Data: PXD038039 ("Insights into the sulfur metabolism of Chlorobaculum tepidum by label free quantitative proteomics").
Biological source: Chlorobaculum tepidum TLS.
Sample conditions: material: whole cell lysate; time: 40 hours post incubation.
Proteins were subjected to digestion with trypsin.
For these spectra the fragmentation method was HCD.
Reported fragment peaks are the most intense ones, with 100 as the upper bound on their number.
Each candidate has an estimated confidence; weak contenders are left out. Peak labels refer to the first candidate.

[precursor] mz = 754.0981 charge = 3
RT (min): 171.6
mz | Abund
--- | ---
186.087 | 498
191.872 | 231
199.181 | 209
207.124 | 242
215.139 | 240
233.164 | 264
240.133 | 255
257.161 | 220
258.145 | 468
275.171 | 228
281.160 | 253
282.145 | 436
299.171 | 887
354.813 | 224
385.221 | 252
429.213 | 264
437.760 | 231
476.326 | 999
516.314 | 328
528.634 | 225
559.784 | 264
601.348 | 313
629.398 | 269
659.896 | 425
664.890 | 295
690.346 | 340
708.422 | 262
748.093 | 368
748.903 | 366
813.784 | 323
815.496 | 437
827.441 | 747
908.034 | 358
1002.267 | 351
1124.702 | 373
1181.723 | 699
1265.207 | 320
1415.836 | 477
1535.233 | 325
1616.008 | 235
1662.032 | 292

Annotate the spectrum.
186.087 b2; 215.139 int(TL); 257.161 y2-H2O; 258.145 y2-NH3; 275.171 y2; 281.160 b3-H2O; 282.145 b3-NH3; 299.171 b3; 385.221 y3-H2O; 429.213 b4-NH3; 516.314 y4; 559.784 b11-H2O^2; 601.348 int(PHGPLV); 629.398 y5; 659.896 y12^2; 708.422 y13^2; 748.093 prec-H2O^3; 815.496 y7; 827.441 b8-H2O; 908.034 y17^2; 1124.702 y10; 1181.723 y11; 1415.836 y13

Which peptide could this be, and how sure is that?
QGLFATLNPHGPLVSVIIQQK, probability 0.99